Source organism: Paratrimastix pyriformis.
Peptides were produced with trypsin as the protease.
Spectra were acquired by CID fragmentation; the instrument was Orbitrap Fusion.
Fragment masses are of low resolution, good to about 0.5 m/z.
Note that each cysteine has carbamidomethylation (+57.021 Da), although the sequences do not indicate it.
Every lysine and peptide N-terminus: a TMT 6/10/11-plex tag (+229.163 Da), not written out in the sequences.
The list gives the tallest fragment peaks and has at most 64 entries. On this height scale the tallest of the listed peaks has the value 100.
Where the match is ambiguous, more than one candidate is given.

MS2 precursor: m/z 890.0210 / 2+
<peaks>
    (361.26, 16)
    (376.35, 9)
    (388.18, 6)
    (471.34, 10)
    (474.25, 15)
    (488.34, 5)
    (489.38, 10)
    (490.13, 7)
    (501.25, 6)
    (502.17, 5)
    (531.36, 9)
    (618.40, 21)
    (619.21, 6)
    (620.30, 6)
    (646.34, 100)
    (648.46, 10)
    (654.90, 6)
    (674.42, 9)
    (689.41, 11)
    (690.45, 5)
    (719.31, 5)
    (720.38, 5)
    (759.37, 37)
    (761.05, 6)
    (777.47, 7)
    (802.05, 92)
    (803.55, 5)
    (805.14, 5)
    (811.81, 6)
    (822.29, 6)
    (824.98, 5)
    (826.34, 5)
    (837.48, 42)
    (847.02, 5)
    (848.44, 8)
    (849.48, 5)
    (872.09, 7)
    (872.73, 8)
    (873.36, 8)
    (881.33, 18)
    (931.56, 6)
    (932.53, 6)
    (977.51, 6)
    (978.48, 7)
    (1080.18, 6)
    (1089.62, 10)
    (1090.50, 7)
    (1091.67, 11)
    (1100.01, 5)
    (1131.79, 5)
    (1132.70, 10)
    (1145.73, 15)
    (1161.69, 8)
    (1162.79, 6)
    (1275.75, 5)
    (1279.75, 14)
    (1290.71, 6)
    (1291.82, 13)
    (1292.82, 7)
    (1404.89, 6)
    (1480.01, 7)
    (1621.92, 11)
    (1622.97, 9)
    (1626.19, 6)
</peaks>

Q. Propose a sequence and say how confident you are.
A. ASLFAEELAELK
Match confidence: 0.99

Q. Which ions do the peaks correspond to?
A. 376.35 y1; 489.38 y2; 618.40 y3; 689.41 y4; 931.56 y6; 1131.79 y8; 388.18 b2; 501.25 b3; 648.46 b4; 719.31 b5; 848.44 b6; 977.51 b7; 1161.69 b9; 1290.71 b10; 471.34 y2-H2O; 881.33 prec-H2O++; 619.21 y3 isotope; 690.45 y4 isotope; 849.48 b6 isotope; 1162.79 b9 isotope

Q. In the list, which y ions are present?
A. y1, y2, y3, y4, y6 and y8.

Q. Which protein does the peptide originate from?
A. Signal peptidase complex catalytic subunit SEC11 (PAPYR_965, A0ABQ8UXP8), residues 2 to 13.